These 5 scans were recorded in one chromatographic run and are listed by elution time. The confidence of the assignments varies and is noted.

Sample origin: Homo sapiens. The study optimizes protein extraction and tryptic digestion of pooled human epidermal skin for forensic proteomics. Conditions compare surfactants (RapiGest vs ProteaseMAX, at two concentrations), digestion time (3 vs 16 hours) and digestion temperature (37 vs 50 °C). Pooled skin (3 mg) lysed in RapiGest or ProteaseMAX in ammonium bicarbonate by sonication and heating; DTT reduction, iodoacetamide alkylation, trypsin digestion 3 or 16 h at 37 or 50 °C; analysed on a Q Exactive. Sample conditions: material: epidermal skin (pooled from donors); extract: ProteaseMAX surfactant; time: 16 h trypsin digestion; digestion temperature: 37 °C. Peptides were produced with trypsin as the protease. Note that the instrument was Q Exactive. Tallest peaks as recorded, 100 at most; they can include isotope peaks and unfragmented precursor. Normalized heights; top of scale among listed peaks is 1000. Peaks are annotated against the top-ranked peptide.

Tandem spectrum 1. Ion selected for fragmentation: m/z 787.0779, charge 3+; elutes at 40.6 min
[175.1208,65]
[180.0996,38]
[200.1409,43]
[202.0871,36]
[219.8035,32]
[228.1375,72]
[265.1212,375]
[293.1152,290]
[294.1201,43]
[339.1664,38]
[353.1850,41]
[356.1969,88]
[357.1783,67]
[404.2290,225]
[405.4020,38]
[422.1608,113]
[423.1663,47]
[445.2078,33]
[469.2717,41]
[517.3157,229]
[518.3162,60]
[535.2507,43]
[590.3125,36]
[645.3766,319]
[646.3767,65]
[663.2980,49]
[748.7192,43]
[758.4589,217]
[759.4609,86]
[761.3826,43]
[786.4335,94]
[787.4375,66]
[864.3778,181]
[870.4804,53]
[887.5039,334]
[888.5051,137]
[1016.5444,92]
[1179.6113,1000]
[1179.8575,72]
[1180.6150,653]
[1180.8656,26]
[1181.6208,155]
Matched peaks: none made
Possible sequences: unassigned

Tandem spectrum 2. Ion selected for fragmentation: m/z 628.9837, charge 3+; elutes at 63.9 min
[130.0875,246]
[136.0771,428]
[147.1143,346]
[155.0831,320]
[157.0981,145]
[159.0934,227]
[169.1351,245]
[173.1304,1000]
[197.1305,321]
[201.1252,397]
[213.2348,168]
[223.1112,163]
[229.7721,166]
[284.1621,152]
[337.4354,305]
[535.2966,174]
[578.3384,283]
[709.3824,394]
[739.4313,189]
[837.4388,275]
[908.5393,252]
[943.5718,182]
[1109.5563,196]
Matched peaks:
* 147.11 = y1+ +K
* 578.34 = y5+
* 709.38 = y6+ +M
* 837.44 = y7+ +Q
* 1109.56 = y10+ +SGQ
* 201.13 = b2+ +SL
* 130.09 = y1-NH3+
* 173.13 = a2+
* 157.10 = internal-GV
* 169.14 = internal-PV-CO
* 197.13 = internal-PV
* 284.16 = internal-SPV
* 136.08 = imm. Y
Possible sequences:
1. SLSPVYESGQQMFQGVK, 90%
Protein's organism: Homo sapiens

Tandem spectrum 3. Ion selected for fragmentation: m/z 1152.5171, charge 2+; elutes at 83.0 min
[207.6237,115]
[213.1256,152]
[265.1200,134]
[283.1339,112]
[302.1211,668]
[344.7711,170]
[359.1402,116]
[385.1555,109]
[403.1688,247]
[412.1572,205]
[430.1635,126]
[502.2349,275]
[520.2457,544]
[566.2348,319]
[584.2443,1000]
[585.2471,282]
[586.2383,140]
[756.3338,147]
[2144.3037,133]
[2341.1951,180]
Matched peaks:
* 283.13 = y2+ +TY
* 430.16 = y3+ +M(ox)
* 584.24 = y5+ +PG
* 756.33 = b7+
* 265.12 = y2-H2O+
* 412.16 = y3-H2O+
* 566.23 = y5-H2O+
* 585.25 = y5+ 13C
Possible sequences:
1. SYGGYEVVGGSSDSYLVPGM(ox)TY, 55%
2. something unlisted, 45%

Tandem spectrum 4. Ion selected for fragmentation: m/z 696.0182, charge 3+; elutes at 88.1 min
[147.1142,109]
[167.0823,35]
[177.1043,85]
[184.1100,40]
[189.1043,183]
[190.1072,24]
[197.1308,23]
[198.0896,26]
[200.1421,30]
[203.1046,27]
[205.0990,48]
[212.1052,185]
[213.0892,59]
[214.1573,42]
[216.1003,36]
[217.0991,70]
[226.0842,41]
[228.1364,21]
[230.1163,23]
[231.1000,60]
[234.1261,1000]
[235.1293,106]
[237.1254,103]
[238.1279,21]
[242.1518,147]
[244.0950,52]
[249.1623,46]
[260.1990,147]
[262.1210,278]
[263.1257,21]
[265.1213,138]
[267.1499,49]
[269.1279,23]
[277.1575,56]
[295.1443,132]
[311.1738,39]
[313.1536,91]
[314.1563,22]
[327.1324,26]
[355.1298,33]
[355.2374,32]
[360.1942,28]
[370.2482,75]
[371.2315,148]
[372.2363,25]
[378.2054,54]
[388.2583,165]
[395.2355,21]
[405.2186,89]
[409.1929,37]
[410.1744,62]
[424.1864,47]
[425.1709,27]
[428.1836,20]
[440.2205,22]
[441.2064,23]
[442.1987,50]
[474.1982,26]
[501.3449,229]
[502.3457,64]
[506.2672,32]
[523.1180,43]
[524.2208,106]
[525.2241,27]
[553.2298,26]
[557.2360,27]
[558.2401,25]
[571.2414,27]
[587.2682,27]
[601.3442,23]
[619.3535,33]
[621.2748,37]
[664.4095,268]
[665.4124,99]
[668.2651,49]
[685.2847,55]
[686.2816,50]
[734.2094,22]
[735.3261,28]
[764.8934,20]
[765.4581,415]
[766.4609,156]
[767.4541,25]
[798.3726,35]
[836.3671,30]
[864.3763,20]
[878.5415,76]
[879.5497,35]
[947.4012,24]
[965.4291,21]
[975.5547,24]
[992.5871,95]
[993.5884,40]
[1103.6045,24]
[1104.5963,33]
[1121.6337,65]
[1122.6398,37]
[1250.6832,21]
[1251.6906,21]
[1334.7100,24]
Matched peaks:
* 147.11 = y1+ +K
* 260.20 = y2+ +L
* 388.26 = y3+ +Q
* 501.34 = y4+ +L
* 664.41 = y5+ +Y
* 765.46 = y6+ +T
* 878.54 = y7+ +L
* 992.59 = y8+ +N
* 1121.63 = y9+ +E
* 1250.68 = y10+ +E
* 262.12 = b2+ +(cam)-GF
* 409.19 = b3+ +F
* 524.22 = b4+ +D
* 621.27 = b5+ +P
* 735.33 = b6+ +N
* 836.37 = b7+ +T
* 370.25 = y3-H2O+
* 371.23 = y3-NH3+
* 975.55 = y8-NH3+
* 1104.60 = y9-NH3+
* 1334.71 = y11-NH3+
* 947.40 = b8-H2O+
* 234.13 = a2+
* 184.11 = internal-PN-CO
* 198.09 = internal-NT-H2O
* 200.14 = internal-NL-CO
* 203.10 = internal-TE-CO
* 212.11 = internal-PN
* 213.09 = internal-DP
* 214.16 = internal-LQ-CO
* 216.10 = internal-NT
* 226.08 = internal-EN-H2O
* 228.14 = internal-NL
* 231.10 = internal-TE
* 237.13 = internal-TY-CO
* 242.15 = internal-LQ
* 244.10 = internal-EN
* 249.16 = internal-YL-CO
* 265.12 = internal-TY
* 267.15 = internal-FF-CO
* 277.16 = internal-YL
* 295.14 = internal-FF
* 313.15 = internal-PNT
* 327.13 = internal-DPN
* 355.24 = internal-LQL
* 360.19 = internal-LTY-H2O
* 378.21 = internal-LTY
* 405.22 = internal-YLQ
* 410.17 = internal-FFD
* 428.18 = internal-DPNT
* 442.20 = internal-PNTE
* 506.27 = internal-TYLQ
* 571.24 = internal-PNTEE
* 685.28 = internal-PNTEEN
* 235.13 = a2+ 13C
* 238.13 = internal-TY-CO 13C
* 263.13 = b2+ 13C
* 314.16 = internal-PNT 13C
* 372.24 = y3-NH3+ 13C
* 502.35 = y4+ 13C
* 525.22 = b4+ 13C
* 665.41 = y5+ 13C
* 766.46 = y6+ 13C
* 879.55 = y7+ 13C
* 993.59 = y8+ 13C
* 1122.64 = y9+ 13C
* 1251.69 = y10+ 13C
Possible sequences:
1. (cam)-GFFDPNTEENLTYLQLK, 70%
2. something unlisted, 30%

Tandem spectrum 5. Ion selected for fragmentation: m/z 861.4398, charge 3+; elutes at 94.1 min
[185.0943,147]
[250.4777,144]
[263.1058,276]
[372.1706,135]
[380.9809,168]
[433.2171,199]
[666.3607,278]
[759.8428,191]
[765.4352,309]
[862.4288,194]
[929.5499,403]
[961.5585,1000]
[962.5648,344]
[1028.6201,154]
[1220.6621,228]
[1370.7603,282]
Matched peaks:
* 666.36 = y6+
* 765.44 = y7+ +V
* 961.56 = y9+ +PV
* 263.11 = b2+ +FD
* 1370.76 = y14-H2O+
* 185.09 = internal-PS
* 962.56 = y9+ 13C
Possible sequences:
1. FDVDGLDPSFTPATGTPVVGGLTYR, 60%
2. something unlisted, 40%